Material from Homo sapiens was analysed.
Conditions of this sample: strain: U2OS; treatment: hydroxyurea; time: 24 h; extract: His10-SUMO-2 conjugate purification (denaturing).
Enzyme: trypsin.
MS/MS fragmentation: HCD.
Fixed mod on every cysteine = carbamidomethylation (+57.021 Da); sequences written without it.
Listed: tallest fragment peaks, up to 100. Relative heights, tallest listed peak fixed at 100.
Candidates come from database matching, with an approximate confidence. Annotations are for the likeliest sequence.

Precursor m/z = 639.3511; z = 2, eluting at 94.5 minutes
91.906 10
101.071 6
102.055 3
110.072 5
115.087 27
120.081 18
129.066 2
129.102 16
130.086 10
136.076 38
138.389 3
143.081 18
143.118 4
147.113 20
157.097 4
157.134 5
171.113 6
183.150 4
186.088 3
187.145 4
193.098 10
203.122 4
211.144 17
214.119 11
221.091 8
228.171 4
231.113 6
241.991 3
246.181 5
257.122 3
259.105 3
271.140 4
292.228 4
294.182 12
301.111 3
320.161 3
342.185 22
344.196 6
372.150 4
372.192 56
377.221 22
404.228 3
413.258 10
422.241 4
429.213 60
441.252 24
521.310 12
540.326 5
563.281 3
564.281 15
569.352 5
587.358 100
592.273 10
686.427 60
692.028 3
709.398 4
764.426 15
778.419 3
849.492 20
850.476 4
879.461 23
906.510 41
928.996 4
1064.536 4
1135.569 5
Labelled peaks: {"147.113": "y1+", "246.181": "y2+", "377.221": "y3+", "587.358": "y5+", "294.182": "y5++", "686.427": "y6+", "849.492": "y7+", "906.510": "y8+", "259.105": "b2+", "372.192": "b3+", "429.213": "b4+", "592.273": "b5+", "129.102": "y1-H2O+", "130.086": "y1-NH3+", "228.171": "y2-H2O+", "231.113": "a2+", "344.196": "a3+", "564.281": "a5+", "143.118": "internal LG-CO", "171.113": "internal LG", "183.150": "internal PI-CO", "193.098": "internal GY-CO", "211.144": "internal PI", "221.091": "internal GY", "320.161": "internal GYV", "342.185": "internal PIM", "441.252": "internal VPIM", "101.071": "Imm-Q", "120.081": "Imm-F", "136.076": "Imm-Y"}
Suggested sequence: (-17.03)-QFLGYVPIMVK (99%)
PTMs: cyclisation to pyroglutamate on the N-terminus
Error: -1.0 ppm
Matched intensity: 73%
Backbone bonds with an ion: 8 of 10
Protein's organism: Homo sapiens
Measured neutral mass: 1276.688 Da
Order not shown by the fragments: Q1-F2, P7-I8